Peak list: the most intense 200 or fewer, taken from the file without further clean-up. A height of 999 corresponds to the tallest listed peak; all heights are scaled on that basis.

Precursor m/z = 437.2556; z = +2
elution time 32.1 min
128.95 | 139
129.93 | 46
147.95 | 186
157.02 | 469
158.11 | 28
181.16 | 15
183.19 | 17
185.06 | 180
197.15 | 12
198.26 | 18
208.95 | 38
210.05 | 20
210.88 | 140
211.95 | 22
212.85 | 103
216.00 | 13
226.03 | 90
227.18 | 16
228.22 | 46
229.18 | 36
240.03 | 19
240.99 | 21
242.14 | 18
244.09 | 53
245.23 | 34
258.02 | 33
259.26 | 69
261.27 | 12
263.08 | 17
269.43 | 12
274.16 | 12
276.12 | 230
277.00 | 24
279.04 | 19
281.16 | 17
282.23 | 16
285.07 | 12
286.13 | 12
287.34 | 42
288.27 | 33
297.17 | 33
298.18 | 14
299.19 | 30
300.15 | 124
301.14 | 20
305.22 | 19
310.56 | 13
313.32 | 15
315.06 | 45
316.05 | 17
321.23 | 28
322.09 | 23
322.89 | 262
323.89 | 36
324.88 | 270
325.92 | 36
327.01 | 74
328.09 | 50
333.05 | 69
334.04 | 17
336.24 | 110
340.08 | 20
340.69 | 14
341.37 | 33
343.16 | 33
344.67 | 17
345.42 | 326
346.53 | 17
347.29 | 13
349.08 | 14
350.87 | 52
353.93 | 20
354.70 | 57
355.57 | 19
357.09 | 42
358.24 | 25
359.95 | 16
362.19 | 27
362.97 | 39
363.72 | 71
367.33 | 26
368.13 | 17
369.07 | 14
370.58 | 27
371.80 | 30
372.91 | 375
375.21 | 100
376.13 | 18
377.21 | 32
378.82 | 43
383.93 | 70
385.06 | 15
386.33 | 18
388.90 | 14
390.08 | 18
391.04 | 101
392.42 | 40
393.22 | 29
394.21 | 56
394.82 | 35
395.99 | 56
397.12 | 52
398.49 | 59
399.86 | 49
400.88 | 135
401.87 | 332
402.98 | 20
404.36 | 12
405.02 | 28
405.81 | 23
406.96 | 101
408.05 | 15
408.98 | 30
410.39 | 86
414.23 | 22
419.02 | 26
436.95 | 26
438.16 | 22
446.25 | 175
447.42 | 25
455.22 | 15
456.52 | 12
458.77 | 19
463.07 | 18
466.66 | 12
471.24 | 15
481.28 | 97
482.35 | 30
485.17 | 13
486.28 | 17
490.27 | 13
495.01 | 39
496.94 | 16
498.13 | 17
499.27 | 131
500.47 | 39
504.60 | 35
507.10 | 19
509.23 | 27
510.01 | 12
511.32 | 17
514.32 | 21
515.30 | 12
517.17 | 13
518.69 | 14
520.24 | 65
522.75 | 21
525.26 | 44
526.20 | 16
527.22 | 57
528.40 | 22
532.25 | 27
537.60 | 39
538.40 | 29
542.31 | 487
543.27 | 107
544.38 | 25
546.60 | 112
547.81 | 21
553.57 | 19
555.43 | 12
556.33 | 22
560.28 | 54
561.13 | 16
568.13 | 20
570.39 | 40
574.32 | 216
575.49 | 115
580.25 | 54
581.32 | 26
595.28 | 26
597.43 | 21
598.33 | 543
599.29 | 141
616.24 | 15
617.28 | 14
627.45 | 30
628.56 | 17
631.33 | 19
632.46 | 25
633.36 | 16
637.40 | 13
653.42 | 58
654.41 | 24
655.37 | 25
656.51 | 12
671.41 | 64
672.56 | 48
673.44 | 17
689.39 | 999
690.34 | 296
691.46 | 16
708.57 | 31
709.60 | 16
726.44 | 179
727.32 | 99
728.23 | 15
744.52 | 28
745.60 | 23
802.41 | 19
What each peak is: 147.95 y1, 276.12 y2, 375.21 y3, 446.25 y4, 574.32 y5, 689.39 y6, 345.42 y6^2, 401.87 y7^2, 185.06 b2, 300.15 b3, 499.27 b5, 598.33 b6, 726.44 b7, 556.33 y5-H2O, 481.28 b5-H2O, 157.02 a2, 376.13 y3 isotope, 447.42 y4 isotope, 482.35 b5-H2O isotope, 599.29 b6 isotope, 690.34 y6 isotope, 727.32 b7 isotope
Matches: {"AIDKAVKE": "confident, 99%"}
PTMs: none
Calculated mass: 872.4967 Da
Error: -0.1 ppm
Share of listed intensity explained: 41%
Bonds covered: 7 of 7
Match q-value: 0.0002
Protein: Probable heat shock protein ssa1 (ssa1, Q10265)
Residues: 567-574
Order not fixed by the main ion series: none

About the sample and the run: Species of origin: Schizosaccharomyces pombe OY26. Experimental condition: strain: oy26; material: whole cell lysate; extract: in-gel digest with GluC. Digestion of the proteins employed Glu-C. MS/MS on LTQ Orbitrap Elite, fragmentation by CID. Fragment tolerance: 0.5 m/z.